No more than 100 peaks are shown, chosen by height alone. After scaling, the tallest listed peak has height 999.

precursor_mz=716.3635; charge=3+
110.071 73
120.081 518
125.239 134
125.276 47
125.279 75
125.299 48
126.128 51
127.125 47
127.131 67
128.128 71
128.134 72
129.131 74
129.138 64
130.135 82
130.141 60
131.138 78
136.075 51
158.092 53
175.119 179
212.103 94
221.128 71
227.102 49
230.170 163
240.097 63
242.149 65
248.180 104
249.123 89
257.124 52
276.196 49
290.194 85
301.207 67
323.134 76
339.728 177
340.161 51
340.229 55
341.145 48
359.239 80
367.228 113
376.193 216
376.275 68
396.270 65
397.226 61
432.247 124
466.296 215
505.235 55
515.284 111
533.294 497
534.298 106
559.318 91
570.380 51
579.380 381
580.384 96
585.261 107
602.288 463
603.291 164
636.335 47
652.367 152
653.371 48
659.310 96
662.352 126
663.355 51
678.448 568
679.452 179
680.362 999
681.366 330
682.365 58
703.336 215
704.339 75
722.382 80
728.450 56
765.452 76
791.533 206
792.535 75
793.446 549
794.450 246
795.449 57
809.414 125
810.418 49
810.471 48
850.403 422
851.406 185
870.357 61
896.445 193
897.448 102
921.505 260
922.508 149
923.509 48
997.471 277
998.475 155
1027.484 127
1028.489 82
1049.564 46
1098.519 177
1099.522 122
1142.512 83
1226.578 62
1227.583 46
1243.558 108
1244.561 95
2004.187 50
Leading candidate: [+229.1629]-AMTFLQQTFFTPEGGSR
Match confidence: 0.99
Elemental formula: C94[13C]4H148N23[15N]O28S | Error: -1.6 ppm | Protein: VWFA domain-containing protein (A0A8C5F6H0) | Protein positions: 123-139 | Species: Gadus morhua | Precursor neutral mass: 2146.069 Da | Order not shown by the fragments: G14-S16
Interpreted peaks:
m/z 175.119: y1
m/z 376.193: y4
m/z 505.235: y5
m/z 602.288: y6
m/z 703.336: y7
m/z 850.403: y8
m/z 997.471: y9
m/z 1098.519: y10
m/z 1226.578: y11
m/z 301.207: b1
m/z 432.247: b2
m/z 533.294: b3
m/z 680.362: b4
m/z 793.446: b5
m/z 921.505: b6
m/z 1049.564: b7
m/z 158.092: y1-NH3
m/z 585.261: y6-NH3
m/z 515.284: b3-H2O
m/z 662.352: b4-H2O
m/z 652.367: a4
m/z 765.452: a5
m/z 221.128: internal TF-CO
m/z 227.102: internal PE
m/z 242.149: internal LQ
m/z 249.123: internal TF
m/z 257.124: internal QQ
m/z 341.145: internal PEGG
m/z 120.081: imm. F
m/z 230.170: intact tag
m/z 126.128: tag reporter
m/z 127.125: tag reporter
m/z 127.131: tag reporter
m/z 128.128: tag reporter
m/z 128.134: tag reporter
m/z 129.131: tag reporter
m/z 129.138: tag reporter
m/z 130.135: tag reporter
m/z 130.141: tag reporter
m/z 131.138: tag reporter
m/z 534.298: b3 isotope
m/z 603.291: y6 isotope
m/z 653.371: a4 isotope
m/z 663.355: b4-H2O isotope
m/z 681.366: b4 isotope
m/z 682.365: b4 2nd isotope
m/z 704.339: y7 isotope
m/z 794.450: b5 isotope
m/z 795.449: b5 2nd isotope
m/z 851.406: y8 isotope
m/z 922.508: b6 isotope
m/z 923.509: b6 2nd isotope
m/z 998.475: y9 isotope
m/z 1099.522: y10 isotope
m/z 1227.583: y11 isotope

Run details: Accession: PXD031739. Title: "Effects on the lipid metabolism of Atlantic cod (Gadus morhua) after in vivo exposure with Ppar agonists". Derived from Gadus morhua. Juvenile male Atlantic cod were injected with the Ppar agonists WY-14,643 or GW501516 at low and high dose, or with solvent control. Liver proteomics with TMT 10-plex labelling was used to study effects on lipid metabolism. Conditions of this sample: material: liver. Protease used: trypsin. The instrument in this experiment was Q Exactive; ions were fragmented by HCD.